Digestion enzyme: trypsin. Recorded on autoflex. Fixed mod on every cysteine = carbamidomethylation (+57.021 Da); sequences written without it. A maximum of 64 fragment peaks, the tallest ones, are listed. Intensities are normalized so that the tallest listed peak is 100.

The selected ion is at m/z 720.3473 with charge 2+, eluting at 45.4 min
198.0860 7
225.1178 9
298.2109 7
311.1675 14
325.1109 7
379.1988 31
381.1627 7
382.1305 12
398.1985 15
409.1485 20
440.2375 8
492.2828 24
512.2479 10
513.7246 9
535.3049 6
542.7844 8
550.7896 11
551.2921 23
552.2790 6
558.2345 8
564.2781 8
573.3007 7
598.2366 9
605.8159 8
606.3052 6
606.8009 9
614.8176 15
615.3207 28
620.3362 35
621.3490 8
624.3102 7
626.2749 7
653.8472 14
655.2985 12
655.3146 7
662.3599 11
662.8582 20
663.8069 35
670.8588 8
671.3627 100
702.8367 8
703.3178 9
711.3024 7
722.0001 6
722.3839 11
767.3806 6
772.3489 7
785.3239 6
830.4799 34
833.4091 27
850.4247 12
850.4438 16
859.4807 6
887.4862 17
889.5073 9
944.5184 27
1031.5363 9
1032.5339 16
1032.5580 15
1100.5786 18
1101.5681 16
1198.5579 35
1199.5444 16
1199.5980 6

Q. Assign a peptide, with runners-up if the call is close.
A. IQS(+79.97)SGGPLQITMK, probability 0.95; alternatively IQSS(+79.97)GGPLQITMK, probability 0.05

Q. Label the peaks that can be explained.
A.
p-H3PO4²⁺: 671.3627
y12²⁺: 663.8069
y11: 1198.5579
y5: 620.3362
y7: 830.4799
y3: 379.1988
y9: 944.5184
y4: 492.2828
b3: 409.1485
y11-H3PO4: 1100.5786
y8: 887.4862
b9-H3PO4: 850.4438
y12-H3PO4²⁺: 614.8176
b4-H3PO4: 398.1985
b3-H3PO4: 311.1675
y12-NH3²⁺: 655.2985
y11-H3PO4²⁺: 550.7896
b8-H3PO4: 722.3839
b6-H3PO4: 512.2479
y10: 1031.5363

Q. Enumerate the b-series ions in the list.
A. b3.

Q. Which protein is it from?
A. Phosphopantothenate--cysteine ligase (PPCS, Q9HAB8), residues 196 to 208.

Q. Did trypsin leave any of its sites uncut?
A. Missed cleavages: none.

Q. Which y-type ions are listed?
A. y3, y4, y5, y7, y8, y9, y10, y11 and y12.